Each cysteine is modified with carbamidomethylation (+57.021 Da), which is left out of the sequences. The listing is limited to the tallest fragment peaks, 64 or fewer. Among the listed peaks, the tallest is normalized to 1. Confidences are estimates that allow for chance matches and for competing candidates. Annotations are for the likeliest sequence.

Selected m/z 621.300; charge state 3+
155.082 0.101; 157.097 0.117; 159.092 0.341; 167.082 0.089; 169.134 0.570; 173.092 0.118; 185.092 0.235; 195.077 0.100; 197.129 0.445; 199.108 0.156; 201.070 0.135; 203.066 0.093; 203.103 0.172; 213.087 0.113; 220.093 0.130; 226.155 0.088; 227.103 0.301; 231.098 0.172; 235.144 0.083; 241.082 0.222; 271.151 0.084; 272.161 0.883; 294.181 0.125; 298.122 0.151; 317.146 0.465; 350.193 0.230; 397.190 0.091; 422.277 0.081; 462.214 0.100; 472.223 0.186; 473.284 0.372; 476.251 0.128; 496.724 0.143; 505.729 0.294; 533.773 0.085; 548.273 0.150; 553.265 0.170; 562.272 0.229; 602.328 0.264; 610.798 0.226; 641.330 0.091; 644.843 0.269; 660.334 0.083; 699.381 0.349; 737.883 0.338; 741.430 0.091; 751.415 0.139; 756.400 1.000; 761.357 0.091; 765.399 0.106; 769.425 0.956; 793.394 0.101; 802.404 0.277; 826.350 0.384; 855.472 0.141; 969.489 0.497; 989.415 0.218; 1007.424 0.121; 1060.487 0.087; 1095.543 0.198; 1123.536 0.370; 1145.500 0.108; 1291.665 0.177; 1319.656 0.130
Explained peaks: 159.092 = imm W | 231.098 = a(2)+ | 241.082 = b(2)-H2O+ | 350.193 = y(6)++ | 473.284 = y(4)+ | 602.328 = y(5)+ | 644.843 = y(11)++ | 699.381 = y(6)+ | 737.883 = y(12)++ | 756.400 = y(7)+ | 793.394 = y(13)-H2O++ | 802.404 = y(13)++ | 826.350 = b(6)-H2O+ | 855.472 = y(8)+ | 989.415 = b(7)-H2O+ | 1007.424 = b(7)+ | 1145.500 = b(9)-H2O+
Best match: EEEWNRYVGPEGRLQ
Confidence: 0.99
Chemical formula: C81H120N24O27; Explained intensity: 34%; Bond coverage: 8 of 14; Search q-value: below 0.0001; Source protein: TBC1 domain family member 17 (Tbc1d17, Q8BYH7); Residues: 283-297; Protein's organism: Mus musculus; Measured neutral mass: 1860.878 Da

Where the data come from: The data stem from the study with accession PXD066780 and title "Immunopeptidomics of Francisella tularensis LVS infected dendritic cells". The spectra come from peptides that were not subjected to protease digestion. Instrument for these spectra: Q Exactive.